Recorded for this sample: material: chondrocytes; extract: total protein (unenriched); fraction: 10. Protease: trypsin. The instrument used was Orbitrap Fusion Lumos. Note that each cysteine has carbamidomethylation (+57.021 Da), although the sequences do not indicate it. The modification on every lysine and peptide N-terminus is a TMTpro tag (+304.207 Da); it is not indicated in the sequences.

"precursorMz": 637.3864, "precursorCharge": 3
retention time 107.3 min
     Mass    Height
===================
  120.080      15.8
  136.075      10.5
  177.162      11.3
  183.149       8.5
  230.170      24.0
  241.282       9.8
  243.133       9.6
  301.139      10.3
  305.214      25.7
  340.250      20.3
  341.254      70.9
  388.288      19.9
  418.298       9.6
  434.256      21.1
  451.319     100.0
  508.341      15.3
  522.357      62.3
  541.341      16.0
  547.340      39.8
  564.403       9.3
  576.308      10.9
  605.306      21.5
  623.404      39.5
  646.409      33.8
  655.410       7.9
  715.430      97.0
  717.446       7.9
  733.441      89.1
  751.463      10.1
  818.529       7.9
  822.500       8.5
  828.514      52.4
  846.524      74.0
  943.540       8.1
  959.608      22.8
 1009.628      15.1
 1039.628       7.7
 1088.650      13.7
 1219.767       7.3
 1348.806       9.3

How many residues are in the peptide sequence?
Residues: 12.

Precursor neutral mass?
1909.137 Da, obtained as 3 × (m/z − 1.00728).

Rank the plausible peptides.
EIVSLIEAQTAK (0.99)

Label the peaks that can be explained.
451.319 is y1; 715.430 is b4-H2O; 733.441 is b4; 846.524 is b5; 522.357 is y2; 828.514 is b5-H2O; 547.340 is b2; 623.404 is y3; 646.409 is b3; 305.214 is tag ion; 959.608 is b6; 434.256 is b1; 1088.650 is b7; 751.463 is y4; 243.133 is int IE; 822.500 is y5; 818.529 is a5

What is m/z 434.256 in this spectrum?
m/z 434.256 is labelled b1, which refers to the first residue (E), charge 1+.